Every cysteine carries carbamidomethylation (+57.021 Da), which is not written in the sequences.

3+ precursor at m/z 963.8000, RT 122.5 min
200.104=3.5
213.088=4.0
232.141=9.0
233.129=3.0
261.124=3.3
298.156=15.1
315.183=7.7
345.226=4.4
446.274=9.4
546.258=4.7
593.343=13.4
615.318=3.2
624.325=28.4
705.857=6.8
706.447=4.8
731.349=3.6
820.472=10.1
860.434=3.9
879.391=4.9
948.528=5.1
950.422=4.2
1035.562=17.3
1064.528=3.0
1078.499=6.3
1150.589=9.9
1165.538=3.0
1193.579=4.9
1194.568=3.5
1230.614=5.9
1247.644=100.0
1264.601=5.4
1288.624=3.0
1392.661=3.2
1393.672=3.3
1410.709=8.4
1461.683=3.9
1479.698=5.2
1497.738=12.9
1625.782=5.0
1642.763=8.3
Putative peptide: WKPYLGDGFEAQSYPDSQNLFTLGR (0.99)
Modifications: none | Mass error: +0.4 ppm | Share of listed intensity explained: 90% | Bonds covered: 16 of 24 | Stretches of unproven order: W1-K2, P3-D7, G8-F9, N19-L20, G24-R25
Annotated peaks: 1247.644 is y(11), 624.325 is y(11)++, 1035.562 is y(9), 298.156 is b(2)-NH3, 593.343 is y(5), 1497.738 is y(13), 820.472 is y(7), 1150.589 is y(10), 446.274 is y(4), 232.141 is y(2), 1410.709 is y(12), 1642.763 is b(14), 315.183 is b(2), 705.857 is y(12)++, 1230.614 is y(11)-NH3, 1264.601 is b(11), 1479.698 is b(13), 948.528 is y(8), 1193.579 is b(10), 546.258 is int. PYLGD, 345.226 is y(3), 213.088 is int. PD, 860.434 is b(7), 1461.683 is b(13)-H2O, 731.349 is b(13)-H2O++, 200.104 is int. AQ, 1393.672 is y(12)-NH3, 261.124 is int. PY, 615.318 is y(11)-H2O++, 1392.661 is b(12), 1064.528 is b(9), 233.129 is int. PY-CO

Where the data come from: Proteins were subjected to digestion with trypsin. Source instrument: Q Exactive.